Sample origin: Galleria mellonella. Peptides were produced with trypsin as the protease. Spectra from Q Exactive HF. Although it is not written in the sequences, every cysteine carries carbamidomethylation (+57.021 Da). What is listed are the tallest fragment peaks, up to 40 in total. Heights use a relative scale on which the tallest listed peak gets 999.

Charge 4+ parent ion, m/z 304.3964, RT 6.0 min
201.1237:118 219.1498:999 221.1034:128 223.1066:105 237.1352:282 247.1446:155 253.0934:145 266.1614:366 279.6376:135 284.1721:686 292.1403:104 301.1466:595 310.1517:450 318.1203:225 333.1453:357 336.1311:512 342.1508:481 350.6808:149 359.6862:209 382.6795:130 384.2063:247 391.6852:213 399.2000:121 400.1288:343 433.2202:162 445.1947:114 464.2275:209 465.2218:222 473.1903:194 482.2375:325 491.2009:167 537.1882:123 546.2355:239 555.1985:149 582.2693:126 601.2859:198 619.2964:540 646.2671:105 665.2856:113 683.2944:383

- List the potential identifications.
  GEVFVHM[+15.9949]DHK [0.99]

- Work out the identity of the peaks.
  266.1614 is y2-H2O | 284.1721 is y2 | 310.1517 is y5-CH4SO 2+ | 333.1453 is y5-H2O 2+ | 342.1508 is y5 2+ | 359.6862 is y6-CH4SO 2+ | 382.6795 is y6-H2O 2+ | 384.2063 is int. FVH | 391.6852 is y6 2+ | 399.2000 is y3 | 400.1288 is int. HM[+15.9949]D | 433.2202 is y7-CH4SO 2+ | 465.2218 is y7 2+ | 482.2375 is y4-CH4SO | 537.1882 is int. HM[+15.9949]DH | 546.2355 is y4 | 619.2964 is y5-CH4SO | 665.2856 is y5-H2O | 683.2944 is y5

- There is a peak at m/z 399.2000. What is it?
  m/z 399.2000, ion y3, the last 3 residues (DHK), charge 1+.

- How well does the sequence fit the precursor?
  Error in ppm: +1.2 (calculated m/z 304.3960).

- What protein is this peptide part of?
  Basic juvenile hormone-suppressible protein 1 (LOC113509921, A0A6J1WF64), residues 101 to 110.

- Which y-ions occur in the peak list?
  y2, y3, y4, y5, y6 and y7.